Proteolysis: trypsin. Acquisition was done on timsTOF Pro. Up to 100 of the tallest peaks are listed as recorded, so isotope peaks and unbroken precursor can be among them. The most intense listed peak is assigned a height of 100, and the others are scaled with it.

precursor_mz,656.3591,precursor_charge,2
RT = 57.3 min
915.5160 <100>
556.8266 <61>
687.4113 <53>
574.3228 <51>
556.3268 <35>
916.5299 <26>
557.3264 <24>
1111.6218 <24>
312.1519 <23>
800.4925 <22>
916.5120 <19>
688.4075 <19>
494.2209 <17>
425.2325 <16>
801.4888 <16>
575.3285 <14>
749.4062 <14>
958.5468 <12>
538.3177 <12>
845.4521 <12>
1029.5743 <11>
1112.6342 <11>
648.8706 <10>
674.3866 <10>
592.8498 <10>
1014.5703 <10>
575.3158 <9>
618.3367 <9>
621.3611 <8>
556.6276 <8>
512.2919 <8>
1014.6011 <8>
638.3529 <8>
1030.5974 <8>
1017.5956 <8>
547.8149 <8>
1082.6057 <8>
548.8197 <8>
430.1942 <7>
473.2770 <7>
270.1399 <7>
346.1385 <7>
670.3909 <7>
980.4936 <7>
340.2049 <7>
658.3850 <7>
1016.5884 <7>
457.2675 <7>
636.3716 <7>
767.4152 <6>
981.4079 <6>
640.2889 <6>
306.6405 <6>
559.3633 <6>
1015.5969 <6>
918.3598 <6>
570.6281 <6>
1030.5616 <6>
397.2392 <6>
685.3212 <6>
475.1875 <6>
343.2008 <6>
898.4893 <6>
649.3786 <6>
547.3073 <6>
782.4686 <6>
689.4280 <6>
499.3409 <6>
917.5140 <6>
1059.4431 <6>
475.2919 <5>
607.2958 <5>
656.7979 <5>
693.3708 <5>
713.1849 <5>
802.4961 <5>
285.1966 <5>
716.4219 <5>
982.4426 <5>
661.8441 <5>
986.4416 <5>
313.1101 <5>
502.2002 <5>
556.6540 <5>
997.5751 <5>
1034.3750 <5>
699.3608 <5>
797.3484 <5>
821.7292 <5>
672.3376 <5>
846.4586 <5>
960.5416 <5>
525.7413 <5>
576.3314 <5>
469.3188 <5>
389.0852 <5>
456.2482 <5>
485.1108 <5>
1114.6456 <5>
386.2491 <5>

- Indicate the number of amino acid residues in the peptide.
  The peptide is 12 residues long.

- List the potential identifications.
  EAPVDLLTQIGR
Probability: 0.99
Runners-up: none

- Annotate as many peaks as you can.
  {"473.2770": "y4", "574.3228": "y5", "687.4113": "y6", "800.4925": "y7", "915.5160": "y8", "1014.6011": "y9", "1111.6218": "y10", "556.3268": "y10^2", "456.2482": "y4-NH3", "670.3909": "y6-NH3", "782.4686": "y7-H2O", "898.4893": "y8-NH3", "997.5751": "y9-NH3", "547.3073": "y10-H2O^2", "547.8149": "y10-NH3^2", "494.2209": "b5-H2O", "607.2958": "b6-H2O", "270.1399": "a3", "312.1519": "internal-PVD", "538.3177": "internal-PVDLL", "575.3285": "y5 M+1", "576.3314": "y5 M+2", "801.4888": "y7 M+1", "802.4961": "y7 M+2", "916.5120": "y8 M+1", "917.5140": "y8 M+2", "1015.5969": "y9 M+1", "1112.6342": "y10 M+1"}

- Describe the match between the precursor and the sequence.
  By calculation the m/z is 656.3670, which means an error of -12.0 ppm.

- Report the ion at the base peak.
  What appears at m/z 915.5160 is y8, namely the last 8 residues (DLLTQIGR), charge 1+.

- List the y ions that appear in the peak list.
  y4, y5, y6, y7, y8, y9 and y10.

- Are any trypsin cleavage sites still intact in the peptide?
  No, none.